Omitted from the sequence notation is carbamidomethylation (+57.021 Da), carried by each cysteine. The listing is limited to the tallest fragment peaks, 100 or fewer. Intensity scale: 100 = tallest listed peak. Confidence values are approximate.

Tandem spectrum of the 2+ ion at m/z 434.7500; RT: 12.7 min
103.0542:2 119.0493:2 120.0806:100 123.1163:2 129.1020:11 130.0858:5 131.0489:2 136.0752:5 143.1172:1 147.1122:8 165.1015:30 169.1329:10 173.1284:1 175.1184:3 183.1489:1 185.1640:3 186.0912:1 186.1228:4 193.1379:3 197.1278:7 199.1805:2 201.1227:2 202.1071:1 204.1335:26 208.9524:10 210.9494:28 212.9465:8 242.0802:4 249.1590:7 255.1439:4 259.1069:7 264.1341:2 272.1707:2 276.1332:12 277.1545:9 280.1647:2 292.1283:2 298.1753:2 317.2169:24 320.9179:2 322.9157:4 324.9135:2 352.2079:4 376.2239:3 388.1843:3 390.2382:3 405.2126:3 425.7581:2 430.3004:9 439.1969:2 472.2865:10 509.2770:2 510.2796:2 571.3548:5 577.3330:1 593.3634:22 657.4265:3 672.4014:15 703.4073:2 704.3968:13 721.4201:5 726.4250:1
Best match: FQYLLGK
Conf.: almost certain, 99%
Elemental formula: C43H65N9O10
Mass error: +0.0 ppm
Protein match: Ubiquitin domain-containing protein (DDB_G0269462, Q55DZ2)
Residues: 1965-1971
Precursor neutral mass: 867.485 Da
Labelled peaks: F immonium (120.0806), y1-H2O (129.1020), y1-NH3 (130.0858), Y immonium (136.0752), y1 (147.1122), y2-H2O (186.1228), y2 (204.1335), internal-YL-CO (249.1590), b2-NH3 (259.1069), internal-QY-CO (264.1341), b2 (276.1332), internal-YL (277.1545), internal-QY (292.1283), y3 (317.2169), internal-YLL (390.2382), internal-QYL (405.2126), y4 (430.3004), b3 (439.1969), y5 (593.3634), y6-NH3 (704.3968), y6 (721.4201)

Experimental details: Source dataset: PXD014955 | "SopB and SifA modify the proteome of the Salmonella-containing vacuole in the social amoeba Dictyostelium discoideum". Organisms in this study: Dictyostelium discoideum and Salmonella enterica subsp. enterica serovar Typhimurium str. 14028S. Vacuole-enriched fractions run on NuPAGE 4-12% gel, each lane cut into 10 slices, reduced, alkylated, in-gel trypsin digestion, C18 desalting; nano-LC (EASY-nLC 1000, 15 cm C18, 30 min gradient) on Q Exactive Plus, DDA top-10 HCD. The sample: fraction: gel slice 1. Proteins were subjected to digestion with trypsin. Fragmentation: HCD.